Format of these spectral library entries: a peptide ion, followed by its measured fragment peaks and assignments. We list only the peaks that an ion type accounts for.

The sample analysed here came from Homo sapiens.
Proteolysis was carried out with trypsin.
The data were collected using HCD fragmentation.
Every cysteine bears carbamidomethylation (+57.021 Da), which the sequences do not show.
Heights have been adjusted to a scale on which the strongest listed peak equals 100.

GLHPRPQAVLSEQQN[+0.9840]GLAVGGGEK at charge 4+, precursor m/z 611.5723
129.102 100 y1-H2O
130.086 13 y1-NH3
143.117 13 a2
147.112 20 y1
171.112 8 b2
185.164 7 internal VL-CO
213.159 8 internal VL
217.081 10 internal SE
228.133 7 internal AVG
235.118 7 internal HP
242.149 6 internal GLA
244.092 11 internal QN[+0.9840]
272.159 6 b5-H2O++
286.138 7 internal N[+0.9840]GL
290.160 9 b3-H2O
301.112 7 internal QN[+0.9840]G
308.171 37 b3
390.197 11 y4
393.720 8 b7++
429.207 8 y5-H2O
429.238 19 b8++
447.218 52 y5
478.772 38 b9++
535.314 32 b10++
546.287 39 y6
569.827 20 b11-H2O++
578.831 22 b11++
617.323 67 y7
634.350 13 b12-H2O++
643.354 16 b12++
698.374 8 b13-H2O++
707.384 9 b13++
707.885 9 b13++ M+1
730.405 7 y8
787.429 24 y9
857.424 15 b16++
902.456 30 y10
928.547 6 a9
949.504 8 b18++
956.546 12 b9
1069.634 12 b10
1285.711 8 b12
How sure: confident, 98%

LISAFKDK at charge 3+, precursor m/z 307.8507
120.081 32 immonium F
129.102 62 y1-H2O
130.086 10 y1-NH3
131.081 53 internal SA-CO
147.113 12 y1
159.076 17 internal SA
173.128 16 internal IS-CO
183.112 6 internal IS-H2O
191.117 5 internal AF-CO
199.180 46 a2
201.123 11 internal IS
219.112 2 internal AF
227.175 5 b2
244.129 11 y2-H2O
245.112 4 y2-NH3
262.139 41 y2
269.154 7 y4++
276.170 25 internal FK
296.196 2 b3-H2O
304.673 14 y5++
306.144 4 internal SAF
339.184 2 y6-H2O++
347.206 2 internal AFK
348.189 29 y6++
372.223 10 y3-H2O
390.234 29 y3
391.195 13 internal FKD
395.725 1 y7-H2O++
404.731 8 y7++
434.240 4 internal SAFK
462.234 9 internal AFKD
519.291 7 y4-H2O
537.302 72 y4
590.328 3 y5-H2O
608.338 45 y5
677.358 5 y6-H2O
695.370 100 y6
How sure: confident, 99%

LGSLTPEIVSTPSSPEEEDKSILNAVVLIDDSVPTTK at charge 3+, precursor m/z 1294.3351
129.102 13 y1-H2O
130.085 4 y1-NH3
147.112 4 y1
153.101 4 b2-H2O
167.080 4 internal PS-H2O
169.133 7 internal VP-CO
171.112 12 b2
173.128 7 internal SL-CO
181.096 10 internal TP-H2O
185.091 5 internal PS
187.143 11 internal LT-CO
197.127 11 internal VP
199.107 35 internal TP
201.123 4 internal SL
209.091 4 internal PE-H2O
213.158 4 internal IV
215.138 12 internal LT
227.101 60 internal PE
230.148 9 a3
240.133 20 b3-H2O
244.127 4 internal DK
248.159 14 y2
258.143 13 b3
266.148 4 internal SVP-H2O
284.158 6 internal SVP
285.154 5 internal NAV
296.122 5 internal SPE-H2O
299.170 4 internal LNA
302.169 4 internal SLT
310.138 4 internal TPE-H2O
312.190 5 internal LTP
314.132 4 internal SPE
328.148 9 internal TPE
331.195 4 y3-H2O
340.185 39 internal PEI
349.207 6 y3
353.215 7 b4-H2O
356.143 8 internal PEE
359.190 20 internal GSLT
384.221 4 internal NAVV
428.248 24 y4-H2O
439.252 16 internal PEIV
441.229 4 internal LTPE
444.280 4 a5
446.258 100 y4
454.264 19 b5-H2O
472.275 8 b5
485.186 5 internal PEEE
545.331 4 y5
600.211 10 internal PEEED
632.357 16 y6
680.357 6 b7-H2O
728.303 6 internal PEEEDK
747.385 15 y7
793.441 7 b8-H2O
862.410 20 y8
892.508 6 b9-H2O
975.492 15 y9
1088.578 18 y10
1187.650 15 y11
1286.717 8 y12
1392.213 9 y26++
1471.786 6 y14
1584.870 7 y15
1705.373 5 y32++
How sure: confident, 98%

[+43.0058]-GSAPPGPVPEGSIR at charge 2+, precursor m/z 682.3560
102.055 4 immonium E
127.050 7 internal GS-H2O
127.087 5 internal PG-CO
141.102 5 internal AP-CO
145.061 2 internal GS
155.081 17 internal PG
158.092 4 y1-NH3
160.072 6 a2
167.118 5 internal PP-CO
169.097 5 internal AP
169.133 13 internal PV-CO
170.056 25 b2-H2O
175.119 30 y1
188.066 18 b2
195.112 7 internal PP
197.128 7 internal PV
201.123 2 internal SI
227.102 3 internal PE
231.108 4 a3
241.093 42 b3-H2O
252.134 23 internal PPG
254.150 6 internal GPV
259.103 20 b3
271.176 3 y2-NH3
288.203 3 y2
349.185 2 internal PPGP
351.202 19 internal PGPV
356.157 2 b4
371.156 2 internal PEGS
427.740 2 y8++
432.256 20 y4
448.255 24 internal PPGPV
504.776 7 y10++
553.302 17 y11++
561.302 2 y5
640.341 3 y6-H2O
641.325 8 y6-NH3
658.351 100 y6
757.420 6 y7
854.473 28 y8
894.468 2 y9-NH3
911.494 49 y9
991.517 4 y10-NH3
1008.545 84 y10
1087.588 4 y11-H2O
1088.571 4 y11-NH3
1105.598 39 y11
How sure: confident, 99%

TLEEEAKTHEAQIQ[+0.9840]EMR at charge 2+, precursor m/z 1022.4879
110.072 4 immonium H
175.120 19 y1
187.144 11 a2
215.141 14 b2
306.161 19 y2
344.179 5 b3
435.205 8 y3
473.227 6 b4
564.245 5 y4
584.260 5 b5-H2O
602.270 6 b5
655.289 4 b6-H2O
673.303 5 b6
677.336 5 y5
721.860 15 y12++
786.388 4 y13++
801.402 6 b7
805.398 5 y6
850.904 5 y14++
876.432 17 y7
885.427 100 b8-NH3
902.438 17 b8
915.428 7 y15++
1005.475 15 y8
1013.484 39 p-H2O++
1142.528 36 y9
1243.569 35 y10
1371.663 14 y11
1372.661 16 y11 M+1
1442.696 17 y12
How sure: confident, 99%